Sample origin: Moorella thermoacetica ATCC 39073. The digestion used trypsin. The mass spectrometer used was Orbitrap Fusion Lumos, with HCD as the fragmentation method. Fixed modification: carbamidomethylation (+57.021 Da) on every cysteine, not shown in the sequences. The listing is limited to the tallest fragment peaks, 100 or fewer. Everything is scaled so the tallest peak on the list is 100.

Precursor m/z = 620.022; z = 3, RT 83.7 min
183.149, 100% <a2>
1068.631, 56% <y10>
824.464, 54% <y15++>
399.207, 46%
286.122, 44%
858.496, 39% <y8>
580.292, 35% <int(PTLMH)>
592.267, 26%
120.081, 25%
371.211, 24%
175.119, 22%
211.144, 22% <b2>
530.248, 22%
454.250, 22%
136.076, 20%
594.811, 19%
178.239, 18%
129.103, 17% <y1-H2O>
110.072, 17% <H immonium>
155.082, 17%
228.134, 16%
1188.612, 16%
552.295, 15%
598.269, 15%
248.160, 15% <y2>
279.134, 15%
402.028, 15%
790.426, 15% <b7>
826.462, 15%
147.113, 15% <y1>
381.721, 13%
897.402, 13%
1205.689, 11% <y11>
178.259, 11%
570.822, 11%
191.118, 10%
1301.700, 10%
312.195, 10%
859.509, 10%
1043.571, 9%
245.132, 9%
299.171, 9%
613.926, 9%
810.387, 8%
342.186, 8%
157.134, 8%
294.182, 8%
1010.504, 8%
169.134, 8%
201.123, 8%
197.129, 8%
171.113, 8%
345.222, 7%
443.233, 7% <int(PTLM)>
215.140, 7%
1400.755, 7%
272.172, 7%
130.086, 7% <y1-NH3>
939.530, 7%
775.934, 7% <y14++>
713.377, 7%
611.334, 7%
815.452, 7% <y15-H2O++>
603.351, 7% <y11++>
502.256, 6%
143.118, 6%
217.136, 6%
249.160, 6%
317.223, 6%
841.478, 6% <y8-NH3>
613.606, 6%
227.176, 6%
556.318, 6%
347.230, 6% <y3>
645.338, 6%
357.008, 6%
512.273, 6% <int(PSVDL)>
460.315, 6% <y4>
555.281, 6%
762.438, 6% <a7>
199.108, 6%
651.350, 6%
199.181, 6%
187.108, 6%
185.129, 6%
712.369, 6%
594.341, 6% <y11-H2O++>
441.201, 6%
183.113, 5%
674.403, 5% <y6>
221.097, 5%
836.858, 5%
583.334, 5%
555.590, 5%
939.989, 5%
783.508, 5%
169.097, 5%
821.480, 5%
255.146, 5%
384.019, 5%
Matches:
  PIPTLMHPLPSVDLVTK (99%)
Modified residues: none
Chemical formula: C86H144N20O23S
Calculated monoisotopic mass: 1857.0434 Da
Matched intensity: 37%
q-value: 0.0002
Measured neutral mass: 1857.044 Da
Order taken from the database: P1-I2, T4-M6, P8-L9, P10-S11, V12-D13